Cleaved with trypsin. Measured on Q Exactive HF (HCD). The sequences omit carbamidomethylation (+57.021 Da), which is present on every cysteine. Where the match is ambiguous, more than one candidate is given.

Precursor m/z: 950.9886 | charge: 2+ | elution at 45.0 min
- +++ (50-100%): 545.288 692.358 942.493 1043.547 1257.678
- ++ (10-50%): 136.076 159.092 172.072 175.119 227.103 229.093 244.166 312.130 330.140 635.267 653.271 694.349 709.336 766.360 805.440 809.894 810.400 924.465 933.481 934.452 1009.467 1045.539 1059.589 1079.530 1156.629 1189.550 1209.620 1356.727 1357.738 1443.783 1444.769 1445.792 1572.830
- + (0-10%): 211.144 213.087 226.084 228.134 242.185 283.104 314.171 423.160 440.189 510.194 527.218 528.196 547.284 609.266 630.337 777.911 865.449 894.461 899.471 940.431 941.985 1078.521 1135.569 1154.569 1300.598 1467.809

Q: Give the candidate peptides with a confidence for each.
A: NGGTQSVTLTHLFPLCR (prob. 99%)

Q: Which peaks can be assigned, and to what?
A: {"172.07": "b2", "175.12": "y1", "211.14": "int. PL", "229.09": "b3", "312.13": "b4-18", "330.14": "b4", "440.19": "b5-18", "527.22": "b6-18", "545.29": "y4", "692.36": "y5", "777.91": "y13-17^2", "805.44": "y6", "865.45": "y15^2", "941.99": "p-18^2", "942.49": "y7", "1043.55": "y8", "1078.52": "b11-18", "1156.63": "y9", "1209.62": "b12", "1257.68": "y10", "1356.73": "y11", "1357.74": "y11+i", "1443.78": "y12"}

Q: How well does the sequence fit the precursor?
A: The calculated m/z comes out at 950.9885, for an error of +0.1 ppm.

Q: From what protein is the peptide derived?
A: Helicase MOV-10 (MOV10, Q9HCE1), residues 157 to 173.

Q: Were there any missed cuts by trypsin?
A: There are none.